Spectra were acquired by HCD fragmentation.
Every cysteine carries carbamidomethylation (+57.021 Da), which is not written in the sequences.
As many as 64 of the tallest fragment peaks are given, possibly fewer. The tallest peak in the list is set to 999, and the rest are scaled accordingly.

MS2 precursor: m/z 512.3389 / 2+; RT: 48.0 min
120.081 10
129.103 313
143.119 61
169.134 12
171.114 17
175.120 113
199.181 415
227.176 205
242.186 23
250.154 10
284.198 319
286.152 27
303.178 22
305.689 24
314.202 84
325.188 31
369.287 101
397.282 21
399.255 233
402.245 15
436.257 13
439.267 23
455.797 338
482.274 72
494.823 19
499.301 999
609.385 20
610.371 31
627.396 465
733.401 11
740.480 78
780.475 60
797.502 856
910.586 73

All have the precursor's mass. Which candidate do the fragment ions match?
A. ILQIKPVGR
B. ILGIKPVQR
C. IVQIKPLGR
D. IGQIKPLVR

The answer is B. Count of matched b and y ions: 6 for A, 15 for B, 3 for C and 4 for D.

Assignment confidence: 0.99
Assignments:
y4 499.301
y7 797.502
y5 627.396
a2 199.181
y8++ 455.797
b3 284.198
y7++ 399.255
b2 227.176
y1 175.120
a4 369.287
y5++ 314.202
y6 740.480
y8 910.586
y4-NH3 482.274
LG-CO internal 143.119
y7-NH3 780.475
y5-NH3 610.371
PVQ internal 325.188
y2-NH3 286.152
y5-NH3++ 305.689
IK internal 242.186
y2 303.178
b4 397.282
LG internal 171.114
y3 402.245
y4++ 250.154